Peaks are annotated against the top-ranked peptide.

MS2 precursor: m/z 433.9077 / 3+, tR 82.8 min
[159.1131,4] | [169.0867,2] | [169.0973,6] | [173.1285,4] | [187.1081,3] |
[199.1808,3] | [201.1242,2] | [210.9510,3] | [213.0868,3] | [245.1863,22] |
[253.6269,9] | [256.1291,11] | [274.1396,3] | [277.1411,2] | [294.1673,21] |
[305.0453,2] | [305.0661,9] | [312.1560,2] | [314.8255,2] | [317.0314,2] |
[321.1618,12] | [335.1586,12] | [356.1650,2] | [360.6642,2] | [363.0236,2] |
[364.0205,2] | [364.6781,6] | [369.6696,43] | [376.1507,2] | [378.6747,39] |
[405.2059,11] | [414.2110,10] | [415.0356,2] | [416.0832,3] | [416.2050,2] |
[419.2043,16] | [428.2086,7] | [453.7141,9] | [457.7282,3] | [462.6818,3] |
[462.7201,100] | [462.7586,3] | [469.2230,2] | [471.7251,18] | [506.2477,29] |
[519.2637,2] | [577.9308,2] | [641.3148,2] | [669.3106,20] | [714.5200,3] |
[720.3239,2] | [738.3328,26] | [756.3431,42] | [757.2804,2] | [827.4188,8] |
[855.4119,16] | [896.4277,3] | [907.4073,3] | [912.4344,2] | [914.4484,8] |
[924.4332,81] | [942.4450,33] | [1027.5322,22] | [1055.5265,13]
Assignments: 245.19 [y(2)], 294.17 [b(2)], 506.25 [b(4)], 253.63 [b(4)++], 669.31 [b(5)], 335.16 [b(5)++], 756.34 [b(6)], 378.67 [b(6)++], 855.41 [b(7)], 428.21 [b(7)++], 942.45 [b(8)], 471.73 [b(8)++], 1055.53 [b(9)], 277.14 [b(2)-NH3], 187.11 [b(3)-H2O++], 738.33 [b(6)-H2O], 369.67 [b(6)-H2O++], 419.20 [b(7)-H2O++], 924.43 [b(8)-H2O], 462.72 [b(8)-H2O++], 519.26 [b(9)-H2O++], 641.31 [a(5)], 827.42 [a(7)], 914.45 [a(8)], 1027.53 [a(9)], 173.13 [int(SL-CO)], 201.12 [int(SL)], 213.09 [int(PD)], 256.13 [int(SVS-H2O)], 274.14 [int(SVS)], 376.15 [int(PDY)]
Best match: RHPDYSVSLLL
Estimated probability: 99%
Modifications: none; Elemental formula: C59H94N16O17; Calculated monoisotopic mass: 1298.6983 Da; Cleavages seen: 7 of 10; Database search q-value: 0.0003; Source protein: Albumin (Alb, P07724); Residues: 361-371; Precursor neutral mass: 1298.701 Da; Peptide ends: one end was not made by the enzyme; Residues the ladder does not order: R1-H2, P3-D4

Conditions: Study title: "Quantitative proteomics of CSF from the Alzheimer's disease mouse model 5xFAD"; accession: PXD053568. In terms of species, the sample is from Mus musculus. Recorded for this sample: material: cerebrospinal fluid. Protease: trypsin. Spectra were recorded on Q Exactive HF using HCD fragmentation.